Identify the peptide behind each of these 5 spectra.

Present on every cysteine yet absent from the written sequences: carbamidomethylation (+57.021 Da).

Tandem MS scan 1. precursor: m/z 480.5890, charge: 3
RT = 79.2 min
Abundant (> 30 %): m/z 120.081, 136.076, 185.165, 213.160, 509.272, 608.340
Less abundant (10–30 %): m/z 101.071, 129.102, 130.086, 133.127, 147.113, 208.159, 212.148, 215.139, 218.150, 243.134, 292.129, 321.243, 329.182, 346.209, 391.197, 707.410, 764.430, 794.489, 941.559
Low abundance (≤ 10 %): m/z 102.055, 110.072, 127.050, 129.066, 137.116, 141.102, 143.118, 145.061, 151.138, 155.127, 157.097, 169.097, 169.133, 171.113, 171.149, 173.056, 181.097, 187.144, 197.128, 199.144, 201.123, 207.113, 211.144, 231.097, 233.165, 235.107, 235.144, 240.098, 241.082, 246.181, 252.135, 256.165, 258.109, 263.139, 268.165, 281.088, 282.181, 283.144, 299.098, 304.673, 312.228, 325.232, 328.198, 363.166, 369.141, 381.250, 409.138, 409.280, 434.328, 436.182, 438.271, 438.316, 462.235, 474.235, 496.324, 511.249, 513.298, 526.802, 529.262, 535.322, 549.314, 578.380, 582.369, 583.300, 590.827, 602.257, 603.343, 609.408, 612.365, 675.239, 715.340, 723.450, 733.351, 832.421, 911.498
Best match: VIGN[Deamidated]GSFGVVYQAK - secure
Peak assignments: [(147.113, "y1 +K"), (218.150, "y2 +A"), (346.209, "y3 +Q"), (509.272, "y4 +Y"), (608.340, "y5 +V"), (304.673, "y5^2+"), (707.410, "y6 +V"), (764.430, "y7 +G"), (911.498, "y8 +F"), (213.160, "b2 +VI"), (529.262, "b6"), (733.351, "b8 +FG"), (832.421, "b9 +V"), (129.102, "y1-18"), (130.086, "y1-17"), (201.123, "y2-17"), (328.198, "y3-18"), (329.182, "y3-17"), (511.249, "b6-18"), (715.340, "b8-18"), (185.165, "a2"), (127.050, "GS-18 internal"), (143.118, "IG-28 internal"), (145.061, "GS internal"), (157.097, "GV internal"), (171.113, "IG internal"), (171.149, "VV-28 internal"), (173.056, "GN[Deamidated] internal"), (199.144, "VV internal"), (207.113, "SF-28 internal"), (235.107, "SF internal"), (235.144, "VY-28 internal"), (256.165, "GVV internal"), (263.139, "VY internal"), (292.129, "YQ internal"), (363.166, "YQA internal"), (391.197, "VYQ internal"), (462.235, "VYQA internal"), (101.071, "imm. Q"), (120.081, "imm. F"), (136.076, "imm. Y")]

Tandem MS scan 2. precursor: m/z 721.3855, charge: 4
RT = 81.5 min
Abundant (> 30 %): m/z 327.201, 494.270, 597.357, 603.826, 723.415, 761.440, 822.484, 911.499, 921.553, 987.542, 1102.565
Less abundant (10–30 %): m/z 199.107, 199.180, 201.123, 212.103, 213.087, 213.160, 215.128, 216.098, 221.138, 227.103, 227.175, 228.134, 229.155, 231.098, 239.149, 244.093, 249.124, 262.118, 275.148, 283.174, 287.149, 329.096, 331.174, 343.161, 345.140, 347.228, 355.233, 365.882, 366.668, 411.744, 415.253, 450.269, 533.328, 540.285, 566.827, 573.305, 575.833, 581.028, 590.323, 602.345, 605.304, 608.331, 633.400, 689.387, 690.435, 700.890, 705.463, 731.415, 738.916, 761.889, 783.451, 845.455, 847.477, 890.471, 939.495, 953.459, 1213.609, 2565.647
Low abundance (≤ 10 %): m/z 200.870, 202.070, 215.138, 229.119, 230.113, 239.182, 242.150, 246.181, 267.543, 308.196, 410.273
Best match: RPLIDQVVQTALSETQDPEEVSVTVK isolated at M+1 - probable
Peak assignments: [(246.181, "y2 +VK"), (347.228, "y3 +T"), (533.328, "y5 +SV"), (761.440, "y7 +EV"), (987.542, "y9 +PE"), (494.270, "y9^2+"), (1102.565, "y10 +D"), (723.415, "b6"), (822.484, "b7 +V"), (411.744, "b7^2+"), (921.553, "b8 +V"), (575.833, "b10^2+ +QT"), (229.155, "y2-17"), (215.138, "y4-17^2+"), (1213.609, "y11-17"), (566.827, "b10-18^2+"), (602.345, "b11-18^2+"), (939.495, "b17-17^2+"), (327.201, "QVV internal"), (343.161, "DQV internal"), (345.140, "TQD internal")]

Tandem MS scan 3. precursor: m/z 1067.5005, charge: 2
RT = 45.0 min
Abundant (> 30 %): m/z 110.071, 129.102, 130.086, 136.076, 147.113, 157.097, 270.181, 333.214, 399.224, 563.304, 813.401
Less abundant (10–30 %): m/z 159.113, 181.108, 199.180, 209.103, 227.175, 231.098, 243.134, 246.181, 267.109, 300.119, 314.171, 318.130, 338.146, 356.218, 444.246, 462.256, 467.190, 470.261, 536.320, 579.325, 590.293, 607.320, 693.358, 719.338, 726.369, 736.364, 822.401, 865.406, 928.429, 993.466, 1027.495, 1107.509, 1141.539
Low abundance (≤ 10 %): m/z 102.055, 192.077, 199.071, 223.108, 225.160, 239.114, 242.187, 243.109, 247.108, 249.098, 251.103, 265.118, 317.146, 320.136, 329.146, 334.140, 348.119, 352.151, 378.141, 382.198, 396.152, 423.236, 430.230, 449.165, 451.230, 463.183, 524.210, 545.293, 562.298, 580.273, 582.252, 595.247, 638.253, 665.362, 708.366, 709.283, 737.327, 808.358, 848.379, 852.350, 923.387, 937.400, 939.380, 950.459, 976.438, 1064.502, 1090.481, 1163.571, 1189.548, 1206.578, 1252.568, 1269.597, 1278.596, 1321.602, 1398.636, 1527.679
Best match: [Carbamyl]-LLEAHEEQNVDSYTESVK - secure
Peak assignments: [(147.113, "y1 +K"), (246.181, "y2 +V"), (333.214, "y3 +S"), (462.256, "y4 +E"), (563.304, "y5 +T"), (726.369, "y6 +Y"), (813.401, "y7 +S"), (928.429, "y8 +D"), (1027.495, "y9 +V"), (1141.539, "y10 +N"), (1269.597, "y11 +Q"), (1398.636, "y12 +E"), (1527.679, "y13 +E"), (157.097, "b1 +[Carbamyl]-L"), (270.181, "b2 +L"), (399.224, "b3 +E"), (470.261, "b4 +A"), (607.320, "b5 +H"), (736.364, "b6 +E"), (865.406, "b7 +E"), (993.466, "b8 +Q"), (1107.509, "b9 +N"), (1206.578, "b10 +V"), (1321.602, "b11 +D"), (130.086, "y1-17"), (444.246, "y4-18"), (545.293, "y5-18"), (1252.568, "y11-17"), (976.438, "b8-17"), (1090.481, "b9-17"), (1189.548, "b10-17"), (129.102, "a1"), (242.187, "a2"), (579.325, "a5"), (708.366, "a6"), (181.108, "AH-28 internal"), (209.103, "AH internal"), (223.108, "SY-28 internal"), (231.098, "TE internal"), (239.114, "HE-28 internal"), (243.109, "QN internal"), (243.134, "LE internal"), (247.108, "YT-18 internal"), (249.098, "HE-18 internal"), (251.103, "SY internal"), (265.118, "YT internal"), (267.109, "HE internal"), (300.119, "TES-18 internal"), (314.171, "LEA internal"), (318.130, "TES internal"), (320.136, "EAH-18 internal"), (329.146, "NVD internal"), (334.140, "SYT-18 internal"), (338.146, "EAH internal"), (352.151, "SYT internal"), (378.141, "HEE-18 internal"), (396.152, "HEE internal"), (451.230, "LEAH internal"), (467.190, "EAHE internal"), (524.210, "HEEQ internal"), (102.055, "imm. E"), (110.071, "imm. H"), (136.076, "imm. Y")]

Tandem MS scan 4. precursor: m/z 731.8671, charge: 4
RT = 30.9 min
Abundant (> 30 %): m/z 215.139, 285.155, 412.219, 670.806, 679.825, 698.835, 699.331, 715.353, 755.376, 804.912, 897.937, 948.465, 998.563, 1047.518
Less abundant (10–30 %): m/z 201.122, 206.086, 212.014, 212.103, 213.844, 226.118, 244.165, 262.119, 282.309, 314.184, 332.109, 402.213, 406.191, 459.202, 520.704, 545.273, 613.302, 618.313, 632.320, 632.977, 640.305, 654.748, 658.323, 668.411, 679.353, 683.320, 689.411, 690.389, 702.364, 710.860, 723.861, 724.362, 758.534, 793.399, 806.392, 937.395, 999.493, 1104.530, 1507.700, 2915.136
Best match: [Carbamyl]-KTFPTVNPTTGEVIGHVAEGDRADVDR - probable
Peak assignments: [(698.835, "y13^2+"), (755.376, "y14^2+ +I"), (804.912, "y15^2+ +V"), (897.937, "y17^2+ +GE"), (948.465, "y18^2+ +T"), (1047.518, "y20^2+ +PT"), (1104.530, "y21^2+ +N"), (618.313, "b5"), (793.399, "b15^2+"), (402.213, "b3-18"), (412.219, "PTVN internal"), (699.331, "y13^2+ isotope")]

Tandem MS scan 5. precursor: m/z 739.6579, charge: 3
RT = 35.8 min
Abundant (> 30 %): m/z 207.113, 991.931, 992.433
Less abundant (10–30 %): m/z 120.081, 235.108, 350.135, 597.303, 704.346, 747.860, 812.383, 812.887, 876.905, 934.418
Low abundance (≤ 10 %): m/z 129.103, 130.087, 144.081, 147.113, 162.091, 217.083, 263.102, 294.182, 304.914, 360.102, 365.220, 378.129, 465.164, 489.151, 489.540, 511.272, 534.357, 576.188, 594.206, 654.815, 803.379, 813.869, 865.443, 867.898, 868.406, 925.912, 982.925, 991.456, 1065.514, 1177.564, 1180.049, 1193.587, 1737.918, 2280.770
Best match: SFDDEESVDGN[Deamidated]RPSSAASAFK - secure
Peak assignments: [(147.113, "y1 +K"), (294.182, "y2 +F"), (365.220, "y3 +A"), (865.443, "y9"), (511.272, "y10^2+ +R"), (1193.587, "y12 +GN[Deamidated]"), (597.303, "y12^2+"), (654.815, "y13^2+ +D"), (704.346, "y14^2+ +V"), (747.860, "y15^2+ +S"), (812.383, "y16^2+ +E"), (876.905, "y17^2+ +E"), (934.418, "y18^2+ +D"), (991.931, "y19^2+ +D"), (235.108, "b2 +SF"), (350.135, "b3 +D"), (465.164, "b4 +D"), (594.206, "b5 +E"), (129.103, "y1-18"), (130.087, "y1-17"), (803.379, "y16-18^2+"), (867.898, "y17-18^2+"), (925.912, "y18-17^2+"), (982.925, "y19-18^2+"), (576.188, "b5-18"), (207.113, "a2"), (217.083, "ES internal"), (263.102, "FD internal"), (360.102, "DDE internal"), (378.129, "FDD internal"), (120.081, "imm. F"), (812.887, "y16^2+ isotope"), (868.406, "y17-18^2+ isotope"), (992.433, "y19^2+ isotope")]

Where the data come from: The specimen is from Homo sapiens. The sample was digested using trypsin. Fragmentation type: HCD.